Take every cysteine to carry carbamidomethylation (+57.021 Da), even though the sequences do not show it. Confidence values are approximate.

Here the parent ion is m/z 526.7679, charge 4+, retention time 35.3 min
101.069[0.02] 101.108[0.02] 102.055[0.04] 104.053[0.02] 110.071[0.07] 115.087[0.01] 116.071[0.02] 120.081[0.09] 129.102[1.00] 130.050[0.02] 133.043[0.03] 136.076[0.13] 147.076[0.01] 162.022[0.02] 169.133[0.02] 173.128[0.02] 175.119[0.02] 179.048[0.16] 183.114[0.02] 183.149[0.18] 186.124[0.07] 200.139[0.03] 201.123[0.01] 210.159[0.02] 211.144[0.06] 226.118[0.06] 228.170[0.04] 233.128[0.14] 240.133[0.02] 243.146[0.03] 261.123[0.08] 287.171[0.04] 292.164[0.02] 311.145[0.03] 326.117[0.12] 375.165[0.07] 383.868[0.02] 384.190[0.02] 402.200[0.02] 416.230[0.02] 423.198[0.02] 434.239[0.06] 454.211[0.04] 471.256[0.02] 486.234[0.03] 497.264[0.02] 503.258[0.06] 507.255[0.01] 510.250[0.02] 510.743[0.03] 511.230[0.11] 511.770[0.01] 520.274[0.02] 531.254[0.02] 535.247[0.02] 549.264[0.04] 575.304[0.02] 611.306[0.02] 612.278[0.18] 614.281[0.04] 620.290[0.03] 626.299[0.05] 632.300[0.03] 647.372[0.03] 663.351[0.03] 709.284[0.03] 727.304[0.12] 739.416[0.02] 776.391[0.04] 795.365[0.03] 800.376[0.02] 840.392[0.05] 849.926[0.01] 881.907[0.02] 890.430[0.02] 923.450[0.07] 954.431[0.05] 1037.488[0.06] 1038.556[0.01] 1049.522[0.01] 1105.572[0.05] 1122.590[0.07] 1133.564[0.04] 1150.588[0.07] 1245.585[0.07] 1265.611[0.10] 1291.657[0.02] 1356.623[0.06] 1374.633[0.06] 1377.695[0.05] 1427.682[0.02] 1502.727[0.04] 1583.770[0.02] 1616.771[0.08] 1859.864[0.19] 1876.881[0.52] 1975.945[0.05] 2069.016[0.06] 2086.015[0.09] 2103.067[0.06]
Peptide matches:
  KVPYNKEYKNLDTGKFC | confident
Modified residues: only the fixed ones; Molecular formula: C95H146N24O28S; Calculated monoisotopic mass: 2103.0459 Da; Intensity explained: 51%; Bonds covered: 16 of 16; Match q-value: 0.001; Protein's organism: Mus musculus; Precursor neutral mass: 2103.042 Da; Residues the ladder does not order: none
Matched peaks: y1+ (179.048), y2+ (326.117), y3+ (454.211), y4+ (511.230), y5+ (612.278), y6+ (727.304), y7+ (840.392), y8+ (954.431), y10+ (1245.585), y11+ (1374.633), y12+ (1502.727), y13+ (1616.771), y14++ (890.430), y15+ (1876.881), y15+++ (626.299), y16+ (1975.945), b2+ (228.170), b8++ (511.770), y11-H2O+ (1356.623), y13-NH3++ (800.376), y14-NH3++ (881.907), y15-NH3+ (1859.864), b2-H2O+ (210.159), b2-NH3+ (211.144), b4-NH3+ (471.256), b8-NH3++ (503.258), a1+ (101.108), GK internal (186.124), PY-CO internal (233.128), NK internal (243.146), PY internal (261.123), TGK internal (287.171), YK internal (292.164), PYN internal (375.165), DTGK internal (402.200), TGKF internal (434.239), YNKE internal (535.247), PYNKE internal (632.300), PYNKEY internal (795.365), imm(E) (102.055), imm(F) (120.081), imm(C(cam)) (133.043), imm(Y) (136.076)

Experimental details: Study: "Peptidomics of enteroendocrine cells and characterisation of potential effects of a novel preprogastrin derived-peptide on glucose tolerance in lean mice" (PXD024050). Sample source (organism): Mus musculus. Sample preparation did not include digestion with a protease. Instrument: Q Exactive.